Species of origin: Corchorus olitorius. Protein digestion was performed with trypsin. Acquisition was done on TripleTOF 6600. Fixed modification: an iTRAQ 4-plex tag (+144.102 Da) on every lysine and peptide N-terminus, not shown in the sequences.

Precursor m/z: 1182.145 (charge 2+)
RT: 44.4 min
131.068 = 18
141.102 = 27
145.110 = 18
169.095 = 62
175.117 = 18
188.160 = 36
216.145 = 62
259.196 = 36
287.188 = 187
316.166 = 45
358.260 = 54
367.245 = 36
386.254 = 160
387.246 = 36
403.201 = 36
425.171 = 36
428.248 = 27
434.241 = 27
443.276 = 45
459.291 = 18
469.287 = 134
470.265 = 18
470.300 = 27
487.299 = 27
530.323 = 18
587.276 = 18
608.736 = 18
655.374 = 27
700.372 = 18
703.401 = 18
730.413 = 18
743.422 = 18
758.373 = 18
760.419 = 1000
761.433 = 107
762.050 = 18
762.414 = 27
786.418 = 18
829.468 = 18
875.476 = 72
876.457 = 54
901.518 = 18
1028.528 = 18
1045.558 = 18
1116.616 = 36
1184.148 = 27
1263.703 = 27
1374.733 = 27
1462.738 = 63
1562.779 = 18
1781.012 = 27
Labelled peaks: 175.117 [y1 +R], 703.401 [y7], 760.419 [y8 +G], 875.476 [y9 +N(deam)], 1045.558 [y11 +GL], 1116.616 [y12 +A], 1263.703 [y13 +F], 1462.738 [y15 +AQ], 216.145 [b1 +A], 287.188 [b2 +A], 386.254 [b3 +V], 487.299 [b4 +T], 655.374 [b6 +PA], 901.518 [b8 +FV], 316.166 [y3-NH3], 403.201 [y4-NH3], 743.422 [y8-NH3], 1028.528 [y11-NH3], 1374.733 [y14-NH3], 469.287 [b4-H2O], 259.196 [a2], 358.260 [a3], 141.102 [PA-CO internal], 169.095 [PA internal], 145.110 [intact tag], 761.433 [y8+i]
Likeliest peptide: AAVTPAFVAQFAGLN(deam)GLGLSSAR (prob. 0.98)
Mods: deamidation on N15
Molecular formula: C104[13C]3H171N28[15N]O31
Monoisotopic mass: 2362.2767 Da
Protein: Germin-like protein (COLO4_30755, A0A1R3H6Z9)
Species: Corchorus olitorius
Measured neutral mass: 2362.275 Da
Order not shown by the fragments: P5-A6, F7-V8, A9-Q10, G13-L14, L17-A22